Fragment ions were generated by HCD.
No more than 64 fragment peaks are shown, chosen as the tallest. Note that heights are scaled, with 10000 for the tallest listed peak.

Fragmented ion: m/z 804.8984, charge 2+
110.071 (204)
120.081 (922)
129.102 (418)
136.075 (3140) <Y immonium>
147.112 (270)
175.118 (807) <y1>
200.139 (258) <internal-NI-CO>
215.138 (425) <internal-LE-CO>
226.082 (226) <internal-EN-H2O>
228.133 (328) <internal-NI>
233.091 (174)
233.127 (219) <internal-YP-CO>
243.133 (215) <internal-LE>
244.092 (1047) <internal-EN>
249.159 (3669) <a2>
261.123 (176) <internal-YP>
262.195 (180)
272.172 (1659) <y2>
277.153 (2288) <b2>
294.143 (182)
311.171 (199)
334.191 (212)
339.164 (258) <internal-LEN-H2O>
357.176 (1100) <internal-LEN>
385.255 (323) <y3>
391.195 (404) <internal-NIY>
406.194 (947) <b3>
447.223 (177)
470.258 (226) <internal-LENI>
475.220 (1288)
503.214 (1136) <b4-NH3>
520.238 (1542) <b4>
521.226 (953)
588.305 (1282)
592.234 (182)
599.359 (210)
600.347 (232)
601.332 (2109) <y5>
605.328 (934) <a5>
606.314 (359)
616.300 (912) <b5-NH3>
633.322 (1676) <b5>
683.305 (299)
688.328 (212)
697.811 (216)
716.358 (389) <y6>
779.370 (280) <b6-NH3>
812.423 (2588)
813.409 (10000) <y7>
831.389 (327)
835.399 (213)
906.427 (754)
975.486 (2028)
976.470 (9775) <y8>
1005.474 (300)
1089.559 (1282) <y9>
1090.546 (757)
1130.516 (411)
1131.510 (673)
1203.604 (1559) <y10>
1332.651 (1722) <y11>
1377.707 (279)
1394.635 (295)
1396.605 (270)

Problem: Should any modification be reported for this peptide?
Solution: Yes, this peptide has deamidation on Q10.

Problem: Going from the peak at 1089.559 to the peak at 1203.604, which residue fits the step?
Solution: Spacing 114.045 -> asparagine (N), residue mass 114.043.

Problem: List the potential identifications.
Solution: YLENIYPDSQ(+0.98)IPR
Confidence: 0.99

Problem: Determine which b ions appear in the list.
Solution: b2, b3, b4 and b5.

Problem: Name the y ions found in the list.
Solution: y1, y2, y3, y5, y6, y7, y8, y9, y10 and y11.

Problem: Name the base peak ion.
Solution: The signal at m/z 813.409 corresponds to y7, namely the last 7 residues (PDSQIPR), charge 1+.

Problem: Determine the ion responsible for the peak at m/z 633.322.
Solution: m/z 633.322 represents b5, namely the first 5 residues (YLENI), charge 1+.